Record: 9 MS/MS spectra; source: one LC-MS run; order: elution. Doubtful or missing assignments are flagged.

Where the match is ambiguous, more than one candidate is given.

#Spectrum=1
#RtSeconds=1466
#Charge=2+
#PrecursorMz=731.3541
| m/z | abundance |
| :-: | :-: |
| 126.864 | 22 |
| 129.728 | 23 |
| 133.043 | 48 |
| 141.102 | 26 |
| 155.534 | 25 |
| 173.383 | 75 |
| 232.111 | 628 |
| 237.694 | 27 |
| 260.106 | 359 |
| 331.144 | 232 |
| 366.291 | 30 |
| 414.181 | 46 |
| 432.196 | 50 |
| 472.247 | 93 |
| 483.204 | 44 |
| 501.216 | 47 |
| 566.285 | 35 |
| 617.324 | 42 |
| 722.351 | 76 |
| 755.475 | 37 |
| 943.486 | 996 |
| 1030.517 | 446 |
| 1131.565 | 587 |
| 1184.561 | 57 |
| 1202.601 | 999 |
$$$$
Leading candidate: C[+57.0215]VATSPQTEELAR
Chance of being right: 90%
Next best: n/a
Chemical formula: C59H100N18O23S | Mass error: +0.5 ppm
Fragment matches: [(133.043, "a1"), (232.111, "a2"), (260.106, "b2"), (331.144, "b3"), (414.181, "b4-H2O"), (432.196, "b4"), (472.247, "y8^2"), (501.216, "b5-H2O"), (566.285, "y10^2"), (617.324, "y5"), (722.351, "parent-H2O^2"), (943.486, "y8"), (1030.517, "y9"), (1131.565, "y10"), (1202.601, "y11")]

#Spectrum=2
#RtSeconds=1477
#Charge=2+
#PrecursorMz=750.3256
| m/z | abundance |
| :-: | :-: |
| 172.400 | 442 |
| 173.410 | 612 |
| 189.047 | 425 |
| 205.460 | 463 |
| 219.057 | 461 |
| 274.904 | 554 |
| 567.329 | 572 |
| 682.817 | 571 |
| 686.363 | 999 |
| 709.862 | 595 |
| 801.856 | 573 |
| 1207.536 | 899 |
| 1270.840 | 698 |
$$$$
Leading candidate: YEGEGYDPSFAHK
Chance of being right: 60%
Next best: n/a
Fragment matches: [(686.363, "y6"), (1207.536, "y11")]

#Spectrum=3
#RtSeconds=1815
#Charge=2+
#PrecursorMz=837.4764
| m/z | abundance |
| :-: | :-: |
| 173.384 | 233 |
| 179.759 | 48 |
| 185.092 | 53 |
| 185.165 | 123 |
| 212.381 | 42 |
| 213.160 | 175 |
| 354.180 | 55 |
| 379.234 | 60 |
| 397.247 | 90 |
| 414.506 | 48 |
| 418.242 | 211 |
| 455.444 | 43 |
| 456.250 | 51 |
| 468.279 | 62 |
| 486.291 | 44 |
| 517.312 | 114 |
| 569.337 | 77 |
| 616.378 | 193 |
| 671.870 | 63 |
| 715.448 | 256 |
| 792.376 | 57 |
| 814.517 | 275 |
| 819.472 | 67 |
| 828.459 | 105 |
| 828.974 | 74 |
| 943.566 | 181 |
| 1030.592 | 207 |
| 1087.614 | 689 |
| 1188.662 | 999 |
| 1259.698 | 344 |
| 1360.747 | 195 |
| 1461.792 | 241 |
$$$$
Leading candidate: VLTTATGSEVVVVGSVR
Chance of being right: 99%
Next best: n/a
Chemical formula: C72H128N20O25 | Mass error: +1.4 ppm
Fragment matches: [(185.165, "a2"), (213.160, "b2"), (397.247, "b4-H2O"), (418.242, "y4"), (468.279, "b5-H2O"), (486.291, "b5"), (517.312, "y5"), (616.378, "y6"), (671.870, "y14-H2O^2"), (715.448, "y7"), (814.517, "y8"), (943.566, "y9"), (1030.592, "y10"), (1087.614, "y11"), (1188.662, "y12"), (1259.698, "y13"), (1360.747, "y14"), (1461.792, "y15")]

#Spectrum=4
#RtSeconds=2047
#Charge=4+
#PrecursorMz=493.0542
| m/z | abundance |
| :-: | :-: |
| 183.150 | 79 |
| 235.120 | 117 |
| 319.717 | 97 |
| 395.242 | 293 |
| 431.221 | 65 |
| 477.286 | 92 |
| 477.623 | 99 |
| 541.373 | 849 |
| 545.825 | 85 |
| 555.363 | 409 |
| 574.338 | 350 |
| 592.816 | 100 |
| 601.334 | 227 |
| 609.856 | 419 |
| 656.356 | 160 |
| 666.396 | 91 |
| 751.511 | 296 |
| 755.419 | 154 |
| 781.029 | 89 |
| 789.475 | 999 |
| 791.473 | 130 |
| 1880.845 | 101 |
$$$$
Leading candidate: KLISVPLAGSTIPHPIIGR
Chance of being right: 90%
Next best: n/a
Chemical formula: C91H157N25O23 | Mass error: -0.4 ppm
Fragment matches: [(235.120, "int PH"), (319.717, "b6^2"), (395.242, "y7^2"), (541.373, "b5"), (545.825, "y10^2"), (555.363, "y5"), (574.338, "y11^2"), (609.856, "y12^2"), (666.396, "y13^2"), (751.511, "b7"), (789.475, "y7")]

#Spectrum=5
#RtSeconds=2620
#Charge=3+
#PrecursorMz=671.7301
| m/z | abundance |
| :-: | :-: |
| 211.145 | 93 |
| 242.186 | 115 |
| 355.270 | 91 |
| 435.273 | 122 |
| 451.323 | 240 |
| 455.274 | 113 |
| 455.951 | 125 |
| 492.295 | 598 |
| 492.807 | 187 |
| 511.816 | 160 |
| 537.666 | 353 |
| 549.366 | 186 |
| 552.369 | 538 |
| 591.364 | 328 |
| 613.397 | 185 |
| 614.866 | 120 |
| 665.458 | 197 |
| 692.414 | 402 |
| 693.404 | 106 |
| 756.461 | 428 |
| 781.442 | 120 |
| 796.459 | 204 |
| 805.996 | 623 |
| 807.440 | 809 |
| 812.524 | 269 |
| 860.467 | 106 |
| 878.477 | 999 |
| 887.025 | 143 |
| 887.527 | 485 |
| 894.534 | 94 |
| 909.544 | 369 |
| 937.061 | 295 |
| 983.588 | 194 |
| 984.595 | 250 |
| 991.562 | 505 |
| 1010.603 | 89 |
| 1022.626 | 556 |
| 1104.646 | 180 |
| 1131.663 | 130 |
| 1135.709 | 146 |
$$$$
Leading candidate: LKLPGGETILLADTVGFIR
Chance of being right: 99%
Next best: n/a
Chemical formula: C93H157N23O26 | Mass error: +0.7 ppm
Fragment matches: [(211.145, "int LP"), (242.186, "b2"), (355.270, "b3"), (435.273, "y3"), (455.274, "b9^2"), (492.295, "y4"), (511.816, "b10^2"), (591.364, "y5"), (692.414, "y6"), (781.442, "y15^2"), (796.459, "b8"), (807.440, "y7"), (860.467, "y8-H2O"), (878.477, "y8"), (909.544, "b9"), (991.562, "y9"), (1022.626, "b10"), (1104.646, "y10"), (1135.709, "b11")]

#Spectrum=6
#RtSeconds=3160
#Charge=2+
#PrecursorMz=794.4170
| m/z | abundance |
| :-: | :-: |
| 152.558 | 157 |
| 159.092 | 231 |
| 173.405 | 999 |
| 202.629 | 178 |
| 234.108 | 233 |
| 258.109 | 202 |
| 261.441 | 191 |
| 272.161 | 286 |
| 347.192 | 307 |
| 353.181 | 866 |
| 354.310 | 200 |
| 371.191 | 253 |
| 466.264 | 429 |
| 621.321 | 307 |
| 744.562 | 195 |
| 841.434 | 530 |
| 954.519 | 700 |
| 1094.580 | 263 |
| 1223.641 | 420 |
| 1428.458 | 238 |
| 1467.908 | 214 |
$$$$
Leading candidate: EQLLLDEIWTIGAS
Chance of being right: 90%
Next best: n/a
Chemical formula: C72H114N16O24 | Mass error: +0.2 ppm
Fragment matches: [(159.092, "imm(W)"), (234.108, "y3"), (258.109, "b2"), (272.161, "int TIG"), (347.192, "y4"), (353.181, "b3-H2O"), (371.191, "b3"), (466.264, "b4-H2O"), (841.434, "b7"), (954.519, "b8"), (1223.641, "b10-H2O")]

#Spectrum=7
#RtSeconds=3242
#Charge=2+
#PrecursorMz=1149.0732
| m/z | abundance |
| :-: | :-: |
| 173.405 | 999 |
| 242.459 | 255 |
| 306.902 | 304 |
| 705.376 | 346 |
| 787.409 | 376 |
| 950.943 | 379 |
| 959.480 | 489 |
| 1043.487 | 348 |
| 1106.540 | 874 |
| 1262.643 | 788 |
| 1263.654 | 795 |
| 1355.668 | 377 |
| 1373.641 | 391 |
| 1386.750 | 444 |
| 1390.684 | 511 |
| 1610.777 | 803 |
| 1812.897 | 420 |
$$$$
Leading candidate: VLGQSTTGYQGVFTASDLSTHK
Chance of being right: 90%
Next best: n/a
Chemical formula: C100H157N27O35 | Mass error: -0.7 ppm
Fragment matches: [(787.409, "y7"), (959.480, "y9"), (1106.540, "y10"), (1262.643, "y12"), (1263.654, "y12+i"), (1390.684, "y13"), (1610.777, "y15"), (1812.897, "y17")]

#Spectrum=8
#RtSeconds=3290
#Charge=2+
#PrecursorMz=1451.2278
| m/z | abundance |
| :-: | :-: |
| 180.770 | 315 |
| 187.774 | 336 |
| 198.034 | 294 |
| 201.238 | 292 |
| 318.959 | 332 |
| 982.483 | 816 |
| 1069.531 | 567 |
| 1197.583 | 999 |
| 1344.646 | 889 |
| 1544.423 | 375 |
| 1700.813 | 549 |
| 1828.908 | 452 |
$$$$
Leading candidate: TLNAFLGGLWQDGALFGASPEEAFYVK
Chance of being right: 60%
Next best: n/a
Fragment matches: [(982.483, "y8"), (1069.531, "y9"), (1197.583, "y11"), (1344.646, "y12"), (1700.813, "y16"), (1828.908, "y17")]

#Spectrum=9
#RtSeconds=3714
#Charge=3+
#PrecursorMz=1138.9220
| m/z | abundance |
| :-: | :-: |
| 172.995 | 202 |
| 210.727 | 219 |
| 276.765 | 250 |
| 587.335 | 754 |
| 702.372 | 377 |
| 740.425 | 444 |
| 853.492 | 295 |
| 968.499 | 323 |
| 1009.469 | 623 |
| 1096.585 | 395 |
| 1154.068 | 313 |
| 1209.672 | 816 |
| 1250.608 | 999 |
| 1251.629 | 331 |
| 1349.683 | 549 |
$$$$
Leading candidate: IVDAIDLLDQLPTDSETLLVLQC[+57.0215]FDPMIAR
Chance of being right: 90%
Next best: n/a
Chemical formula: C151H248N36O49S2 | Mass error: -0.6 ppm
Fragment matches: [(587.335, "y5"), (702.372, "y6"), (740.425, "b7"), (853.492, "b8"), (1009.469, "y8"), (1096.585, "b10"), (1209.672, "b11"), (1250.608, "y10"), (1349.683, "y11")]

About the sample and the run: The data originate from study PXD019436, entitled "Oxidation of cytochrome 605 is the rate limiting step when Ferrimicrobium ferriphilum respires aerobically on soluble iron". The sample was sourced from Ferrimicrobium acidiphilum DSM 19497. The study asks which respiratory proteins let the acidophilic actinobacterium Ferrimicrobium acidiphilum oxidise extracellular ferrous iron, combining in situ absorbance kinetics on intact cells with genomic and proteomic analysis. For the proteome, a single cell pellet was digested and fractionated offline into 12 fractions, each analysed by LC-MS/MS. Cells lysed in 1% SDS with sonication, reduced with TCEP, alkylated with iodoacetamide, chloroform-methanol precipitated, trypsin digested, SepPak cleaned, basic reverse phase fractionated into 12 fractions; nano C18 LC on Orbitrap Fusion, DDA HCD. Proteolysis was carried out with trypsin. The spectra come from Orbitrap Fusion, and fragmentation was by HCD.